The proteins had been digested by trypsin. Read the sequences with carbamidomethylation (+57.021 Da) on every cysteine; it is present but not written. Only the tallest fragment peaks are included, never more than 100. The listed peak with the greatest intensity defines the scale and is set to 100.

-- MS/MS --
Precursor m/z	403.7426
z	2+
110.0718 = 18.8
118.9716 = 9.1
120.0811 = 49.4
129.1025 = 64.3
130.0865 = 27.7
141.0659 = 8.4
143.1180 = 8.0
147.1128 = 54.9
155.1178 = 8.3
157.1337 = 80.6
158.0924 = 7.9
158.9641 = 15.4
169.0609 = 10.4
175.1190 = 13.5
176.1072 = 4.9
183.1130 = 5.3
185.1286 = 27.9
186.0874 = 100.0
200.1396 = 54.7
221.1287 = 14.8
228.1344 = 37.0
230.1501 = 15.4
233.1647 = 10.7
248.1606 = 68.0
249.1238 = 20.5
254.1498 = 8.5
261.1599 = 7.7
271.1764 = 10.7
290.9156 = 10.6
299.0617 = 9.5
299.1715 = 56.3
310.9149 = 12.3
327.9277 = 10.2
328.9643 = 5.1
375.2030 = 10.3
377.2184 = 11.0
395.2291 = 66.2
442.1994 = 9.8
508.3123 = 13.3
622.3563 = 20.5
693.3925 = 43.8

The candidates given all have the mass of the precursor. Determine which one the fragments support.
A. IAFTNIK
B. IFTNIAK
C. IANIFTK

Candidate C. How many b and y ions does each candidate match? 4 for A, 3 for B and 8 for C.

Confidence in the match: confident, 99%
Annotation:
147.1128,y1 +K
248.1606,y2 +T
395.2291,y3 +F
508.3123,y4 +I
622.3563,y5 +N
693.3925,y6 +A
185.1286,b2 +IA
299.1715,b3 +N
129.1025,y1-H2O
130.0865,y1-NH3
230.1501,y2-H2O
377.2184,y3-H2O
157.1337,a2
271.1764,a3
158.0924,internal AN-CO
186.0874,internal AN
200.1396,internal NI-CO
221.1287,internal FT-CO
228.1344,internal NI
233.1647,internal IF-CO
249.1238,internal FT
261.1599,internal IF
375.2030,internal NIF
120.0811,imm(F)